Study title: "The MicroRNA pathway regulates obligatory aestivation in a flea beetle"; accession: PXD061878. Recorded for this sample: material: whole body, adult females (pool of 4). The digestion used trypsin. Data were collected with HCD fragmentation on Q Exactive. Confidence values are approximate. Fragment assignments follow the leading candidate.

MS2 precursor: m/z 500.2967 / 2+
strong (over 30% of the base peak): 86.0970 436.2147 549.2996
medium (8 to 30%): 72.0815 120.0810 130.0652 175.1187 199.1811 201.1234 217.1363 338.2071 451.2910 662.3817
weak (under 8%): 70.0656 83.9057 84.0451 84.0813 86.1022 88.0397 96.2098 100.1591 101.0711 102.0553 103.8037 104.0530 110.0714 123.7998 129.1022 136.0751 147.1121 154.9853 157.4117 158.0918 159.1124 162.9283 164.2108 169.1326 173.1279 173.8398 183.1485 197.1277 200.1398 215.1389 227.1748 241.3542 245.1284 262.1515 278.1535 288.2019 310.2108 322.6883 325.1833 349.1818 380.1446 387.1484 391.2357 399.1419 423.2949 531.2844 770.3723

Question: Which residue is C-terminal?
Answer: R (arginine).

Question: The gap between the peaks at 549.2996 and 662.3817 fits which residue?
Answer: The residue matching the gap of 113.0821 is leucine or isoleucine (L/I), residue mass 113.0841.

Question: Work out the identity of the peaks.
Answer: {"175.1187": "y1", "262.1515": "y2", "349.1818": "y3", "436.2147": "y4", "549.2996": "y5", "662.3817": "y6", "338.2071": "b3", "451.2910": "b4", "158.0918": "y1-NH3", "531.2844": "y5-H2O", "322.6883": "y6-H2O++", "84.0451": "a1", "197.1277": "a2", "310.2108": "a3", "423.2949": "a4", "173.1279": "LS-CO internal", "199.1811": "LL-CO internal", "201.1234": "LS internal", "227.1748": "LL internal", "86.0970": "Imm-L/I", "101.0711": "Imm-Q"}

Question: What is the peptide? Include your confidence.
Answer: (-17.03)-QLLLLSSSR (prob. 0.99)

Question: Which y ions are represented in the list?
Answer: y1, y2, y3, y4, y5 and y6.

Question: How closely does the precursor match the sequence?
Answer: +2.8 ppm, based on a calculated m/z of 500.2953.

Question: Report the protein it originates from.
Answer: dipeptidase E (PSYICH_LOCUS7391, A0A9P0GC91), residues 18 to 26.